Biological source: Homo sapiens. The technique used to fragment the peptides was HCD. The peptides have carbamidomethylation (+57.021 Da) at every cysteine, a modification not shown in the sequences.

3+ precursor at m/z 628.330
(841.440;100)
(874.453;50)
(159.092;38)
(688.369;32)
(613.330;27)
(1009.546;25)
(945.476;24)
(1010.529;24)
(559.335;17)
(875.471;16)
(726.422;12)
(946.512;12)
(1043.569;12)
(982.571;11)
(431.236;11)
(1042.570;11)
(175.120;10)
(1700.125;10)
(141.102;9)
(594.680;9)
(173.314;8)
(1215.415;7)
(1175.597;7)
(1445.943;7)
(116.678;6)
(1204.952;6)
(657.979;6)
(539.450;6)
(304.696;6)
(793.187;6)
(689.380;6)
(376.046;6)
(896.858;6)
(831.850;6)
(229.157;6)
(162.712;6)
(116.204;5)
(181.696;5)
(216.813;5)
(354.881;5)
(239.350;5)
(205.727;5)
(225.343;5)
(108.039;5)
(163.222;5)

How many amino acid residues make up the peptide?
Residues: 15.

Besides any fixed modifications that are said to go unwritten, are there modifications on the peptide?
No, there is none to report.

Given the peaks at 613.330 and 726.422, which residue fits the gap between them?
With a residue mass of 113.084, leucine or isoleucine (L/I) matches the gap of 113.092.

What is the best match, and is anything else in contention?
DRDLLLDPAWEKQQR - 99%

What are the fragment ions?
175.12 = y(1) +R, 431.24 = y(3) +QQ, 559.34 = y(4) +K, 688.37 = y(5) +E, 874.45 = y(6) +W, 945.48 = y(7) +A, 613.33 = b(5), 726.42 = b(6) +L, 841.44 = b(7) +D, 1009.55 = b(9) +PA, 875.47 = y(14)-H2O²⁺, 159.09 = W immonium

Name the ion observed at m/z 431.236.
The m/z 431.236 peak is y(3), meaning the last 3 residues (QQR), charge 1+.

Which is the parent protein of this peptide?
Alpha-actinin-1 (ACTN1, P12814), residues 20 to 34 (shared; other genes: 3).

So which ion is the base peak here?
At m/z 841.440: b(7), corresponding to the first 7 residues (DRDLLLD), charge 1+.

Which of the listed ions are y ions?
y1, y3, y4, y5, y6 and y7.